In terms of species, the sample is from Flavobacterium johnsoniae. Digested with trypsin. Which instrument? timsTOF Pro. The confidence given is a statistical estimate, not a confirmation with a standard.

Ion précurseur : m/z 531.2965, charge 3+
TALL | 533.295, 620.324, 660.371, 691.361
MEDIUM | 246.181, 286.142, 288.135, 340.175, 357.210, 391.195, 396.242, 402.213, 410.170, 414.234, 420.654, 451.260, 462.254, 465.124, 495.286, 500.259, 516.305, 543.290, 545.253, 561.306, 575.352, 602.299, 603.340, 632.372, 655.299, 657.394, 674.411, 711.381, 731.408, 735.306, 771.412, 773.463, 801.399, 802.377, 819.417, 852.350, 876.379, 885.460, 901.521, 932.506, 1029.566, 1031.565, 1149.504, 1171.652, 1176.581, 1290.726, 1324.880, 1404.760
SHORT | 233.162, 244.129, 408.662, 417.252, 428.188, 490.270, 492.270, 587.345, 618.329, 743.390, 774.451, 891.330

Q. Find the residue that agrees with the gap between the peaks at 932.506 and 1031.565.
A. The spacing comes out at 99.059. That corresponds to valine (V), residue mass 99.068.

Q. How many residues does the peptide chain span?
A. Peptide length = 15 residues.

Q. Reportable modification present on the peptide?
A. No modifications to list.

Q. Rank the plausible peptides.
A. AVDKFVIQASASEVK - 99%

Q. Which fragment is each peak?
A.
  246.18 y2
  462.25 y4
  533.30 y5
  620.32 y6
  691.36 y7
  819.42 y8
  932.51 y9
  1031.57 y10
  711.38 y13^2+
  286.14 b3
  414.23 b4
  561.31 b5
  660.37 b6
  773.46 b7
  901.52 b8
  451.26 b8^2+
  357.21 y3-H2O
  801.40 y8-H2O
  1404.76 y13-NH3
  543.29 b5-H2O
  632.37 a6
  244.13 int DK
  391.20 int DKF